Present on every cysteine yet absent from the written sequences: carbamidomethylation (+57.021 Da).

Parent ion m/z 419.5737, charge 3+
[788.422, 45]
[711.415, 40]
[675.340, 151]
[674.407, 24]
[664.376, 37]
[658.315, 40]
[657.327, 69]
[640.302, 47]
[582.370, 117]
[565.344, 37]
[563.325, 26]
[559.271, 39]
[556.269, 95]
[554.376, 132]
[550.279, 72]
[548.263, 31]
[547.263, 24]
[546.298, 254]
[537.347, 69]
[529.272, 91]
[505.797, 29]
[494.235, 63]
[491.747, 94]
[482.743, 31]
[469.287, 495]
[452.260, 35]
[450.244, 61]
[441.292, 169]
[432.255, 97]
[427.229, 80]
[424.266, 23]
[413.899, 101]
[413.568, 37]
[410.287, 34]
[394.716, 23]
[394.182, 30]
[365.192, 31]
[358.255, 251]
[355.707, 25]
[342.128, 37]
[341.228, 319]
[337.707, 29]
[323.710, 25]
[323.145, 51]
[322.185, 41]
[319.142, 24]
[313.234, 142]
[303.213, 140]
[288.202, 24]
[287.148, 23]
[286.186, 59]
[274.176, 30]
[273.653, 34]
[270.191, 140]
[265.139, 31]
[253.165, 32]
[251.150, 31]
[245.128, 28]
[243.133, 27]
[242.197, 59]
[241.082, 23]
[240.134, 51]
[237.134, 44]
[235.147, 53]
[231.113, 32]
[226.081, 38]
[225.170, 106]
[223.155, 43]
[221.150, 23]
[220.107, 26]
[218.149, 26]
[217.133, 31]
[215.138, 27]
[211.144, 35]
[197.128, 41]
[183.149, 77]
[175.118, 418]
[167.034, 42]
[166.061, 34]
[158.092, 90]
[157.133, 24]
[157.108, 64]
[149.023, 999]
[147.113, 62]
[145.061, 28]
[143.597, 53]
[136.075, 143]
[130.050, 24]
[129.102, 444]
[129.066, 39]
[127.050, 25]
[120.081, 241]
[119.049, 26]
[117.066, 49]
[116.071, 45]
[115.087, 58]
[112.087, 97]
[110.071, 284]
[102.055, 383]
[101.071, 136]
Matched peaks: 175.118 is y1 +R; 303.213 is y2 +K; 432.255 is y3 +E; 546.298 is y4 +N; 273.653 is y4^2; 675.340 is y5 +E; 788.422 is y6 +L; 394.716 is y6^2; 270.191 is b2 +RL; 341.228 is b3 +A; 469.287 is b4 +Q; 235.147 is b4^2; 582.370 is b5 +L; 711.415 is b6 +E; 157.108 is y1-18; 158.092 is y1-17; 286.186 is y2-17; 143.597 is y2-17^2; 529.272 is y4-17; 265.139 is y4-17^2; 657.327 is y5-18; 658.315 is y5-17; 253.165 is b2-17; 452.260 is b4-17; 565.344 is b5-17; 242.197 is a2; 313.234 is a3; 441.292 is a4; 554.376 is a5; 413.568 is precursor-18^3; 413.899 is precursor-17^3; 101.071 is immonium Q; 102.055 is immonium E; 112.087 is immonium R-17
Assignment: RLAQLENEKR
Probability: 0.99
PTMs: none
Monoisotopic mass: 1255.6997 Da
Mass error: -0.3 ppm
Explained intensity: 47%
Bonds covered: 8 of 9
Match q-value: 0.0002
Observed mass: 1255.699 Da
Residues the ladder does not order: R1-L2

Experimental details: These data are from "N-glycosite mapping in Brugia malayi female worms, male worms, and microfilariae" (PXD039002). This one is from Brugia malayi. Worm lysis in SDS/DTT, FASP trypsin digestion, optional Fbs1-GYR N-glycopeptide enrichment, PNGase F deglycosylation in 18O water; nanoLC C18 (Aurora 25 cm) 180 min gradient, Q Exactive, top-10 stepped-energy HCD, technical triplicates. Digest: trypsin. The experiment used Q Exactive as its mass spectrometer.